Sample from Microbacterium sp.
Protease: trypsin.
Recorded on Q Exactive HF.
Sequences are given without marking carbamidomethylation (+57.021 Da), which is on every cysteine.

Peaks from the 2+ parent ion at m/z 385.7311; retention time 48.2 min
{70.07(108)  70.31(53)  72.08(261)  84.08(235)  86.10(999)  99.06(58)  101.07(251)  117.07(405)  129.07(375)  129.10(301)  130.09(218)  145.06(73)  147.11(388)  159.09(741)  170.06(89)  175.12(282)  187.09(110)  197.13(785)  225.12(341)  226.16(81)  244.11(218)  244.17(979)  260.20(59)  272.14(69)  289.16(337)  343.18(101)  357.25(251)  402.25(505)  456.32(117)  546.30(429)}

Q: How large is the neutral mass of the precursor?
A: The calculation (m/z − 1.00728) × 2 returns 769.448 Da.

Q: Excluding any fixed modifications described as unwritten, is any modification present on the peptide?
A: No, none to report.

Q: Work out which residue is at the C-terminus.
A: Lysine, symbol K.

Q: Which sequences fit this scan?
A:
#1 AGWVLPK, probability 0.99

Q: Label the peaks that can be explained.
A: {"147.11": "y1", "244.17": "y2", "357.25": "y3", "456.32": "y4", "129.07": "b2", "129.10": "y1-H2O", "130.09": "y1-NH3", "226.16": "y2-H2O", "101.07": "a2", "244.11": "internal-GW", "343.18": "internal-GWV", "70.07": "imm. P", "72.08": "imm. V", "84.08": "imm. K-NH3", "86.10": "imm. L/I", "159.09": "imm. W"}

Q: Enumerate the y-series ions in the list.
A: y1, y2, y3 and y4.